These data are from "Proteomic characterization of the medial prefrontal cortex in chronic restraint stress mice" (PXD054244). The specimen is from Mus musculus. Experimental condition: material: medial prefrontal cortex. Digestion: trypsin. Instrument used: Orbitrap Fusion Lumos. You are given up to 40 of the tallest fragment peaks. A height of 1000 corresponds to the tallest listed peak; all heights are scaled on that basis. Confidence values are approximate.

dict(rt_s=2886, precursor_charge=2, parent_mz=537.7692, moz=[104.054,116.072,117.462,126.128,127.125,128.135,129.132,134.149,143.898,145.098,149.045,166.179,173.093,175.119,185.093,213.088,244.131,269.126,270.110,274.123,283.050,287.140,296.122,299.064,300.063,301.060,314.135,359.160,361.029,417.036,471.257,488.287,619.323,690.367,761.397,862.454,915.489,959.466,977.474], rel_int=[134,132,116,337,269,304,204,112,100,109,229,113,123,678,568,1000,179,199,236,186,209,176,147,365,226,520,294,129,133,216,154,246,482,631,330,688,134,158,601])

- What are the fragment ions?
  175.12,y1 +R
488.29,y4 +ALE
619.32,y5 +M
690.37,y6 +A
761.40,y7 +A
862.45,y8 +T
977.47,y9 +D
213.09,b2 +PD
314.14,b3 +T
287.14,y2-NH3
471.26,y4-NH3
959.47,y9-H2O
296.12,b3-H2O
185.09,a2
145.10,int. TA-CO
173.09,int. TA
244.13,int. TAA
274.12,int. AAM
359.16,int. DTAA
104.05,immonium M

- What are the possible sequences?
  PDTAAMALER
Confidence in the match: 99%
Not ruled out: -